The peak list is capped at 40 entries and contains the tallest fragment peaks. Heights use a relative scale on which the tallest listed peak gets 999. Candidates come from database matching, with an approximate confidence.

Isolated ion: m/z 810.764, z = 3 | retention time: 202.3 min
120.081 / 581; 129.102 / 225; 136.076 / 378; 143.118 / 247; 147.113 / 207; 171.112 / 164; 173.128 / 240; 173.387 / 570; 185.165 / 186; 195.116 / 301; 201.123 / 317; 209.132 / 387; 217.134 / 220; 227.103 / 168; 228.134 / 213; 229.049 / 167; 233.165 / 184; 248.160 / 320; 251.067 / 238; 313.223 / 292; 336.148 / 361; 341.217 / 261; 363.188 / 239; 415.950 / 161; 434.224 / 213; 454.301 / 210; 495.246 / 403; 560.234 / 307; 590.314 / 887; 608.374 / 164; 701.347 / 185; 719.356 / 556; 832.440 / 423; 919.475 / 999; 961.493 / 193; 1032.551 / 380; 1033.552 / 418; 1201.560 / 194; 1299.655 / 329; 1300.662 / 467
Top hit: GIGIITANPEFADVLSLEGVADTK
Conf.: 99%
Modifications: none
Molecular formula: C108H176N26O37
Share of listed intensity explained: 70%
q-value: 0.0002
Stretches of unproven order: G1-I2, T6-D13, G19-V20
Peak identities: 147.113 (y1), 248.160 (y2), 363.188 (y3), 434.224 (y4), 590.314 (y6), 719.356 (y7), 832.440 (y8), 919.475 (y9), 1032.551 (y10), 171.112 (b2), 228.134 (b3), 341.217 (b4), 454.301 (b5), 1299.655 (b13), 129.102 (y1-18), 701.347 (y7-18), 1300.662 (y13-17), 608.374 (b7-18), 143.118 (a2), 313.223 (a4), 173.128 (int(LS-28)), 201.123 (int(LS)), 227.103 (int(PE)), 560.234 (int(PEFAD)), 120.081 (immonium F), 1033.552 (y10 M+1)

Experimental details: Conditions of this sample: organism: human gut microbiota; material: fecal microbes (stool). The proteins had been digested by trypsin. Recorded with HCD fragmentation (instrument: Orbitrap Fusion).